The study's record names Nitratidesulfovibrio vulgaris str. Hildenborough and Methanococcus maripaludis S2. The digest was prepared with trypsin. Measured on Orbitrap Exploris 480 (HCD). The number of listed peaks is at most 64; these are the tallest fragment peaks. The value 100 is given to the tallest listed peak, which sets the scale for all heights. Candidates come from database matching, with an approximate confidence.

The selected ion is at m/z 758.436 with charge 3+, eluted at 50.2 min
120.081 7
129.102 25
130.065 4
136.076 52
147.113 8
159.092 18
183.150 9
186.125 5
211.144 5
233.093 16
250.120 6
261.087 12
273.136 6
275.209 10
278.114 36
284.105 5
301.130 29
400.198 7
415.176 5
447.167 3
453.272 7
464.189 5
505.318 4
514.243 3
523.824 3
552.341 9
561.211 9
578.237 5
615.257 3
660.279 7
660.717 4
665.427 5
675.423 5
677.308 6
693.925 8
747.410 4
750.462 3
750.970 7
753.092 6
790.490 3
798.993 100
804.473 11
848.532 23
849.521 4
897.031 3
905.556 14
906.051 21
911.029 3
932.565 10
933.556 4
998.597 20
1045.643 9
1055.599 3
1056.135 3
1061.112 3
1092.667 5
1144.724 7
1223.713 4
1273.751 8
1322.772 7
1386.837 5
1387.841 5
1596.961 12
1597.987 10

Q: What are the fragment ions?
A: {"y1-H2O": 129.102, "immonium Y": 136.076, "y1": 147.113, "immonium W": 159.092, "internal PI-CO": 183.150, "internal PI": 211.144, "a2": 250.120, "b2-NH3": 261.087, "internal NW-CO": 273.136, "y2": 275.209, "b2": 278.114, "internal NW": 301.130, "internal WNV": 400.198, "internal NWN": 415.176, "b3-NH3": 447.167, "internal PILE": 453.272, "b3": 464.189, "y4": 505.318, "internal NWNV": 514.243, "internal PILEV": 552.341, "b4-NH3": 561.211, "b4": 578.237, "b5-NH3": 660.279, "internal PILEVL": 665.427, "y6": 675.423, "b5": 677.308, "y12 2+": 693.925, "y13 2+": 750.462, "y14-NH3 2+": 790.490, "y14 2+": 798.993, "y7": 804.473, "y15 2+": 848.532, "y16-NH3 2+": 897.031, "y16 2+": 905.556, "y16 2+ 13C": 906.051, "y8": 932.565, "y17 2+": 998.597, "y9": 1045.643, "y18 2+": 1055.599, "y10": 1144.724, "y11": 1273.751, "y12": 1386.837, "y12 13C": 1387.841, "y14": 1596.961}

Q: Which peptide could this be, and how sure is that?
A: YNWNVPILEVLKEAVMVKK, probability 0.99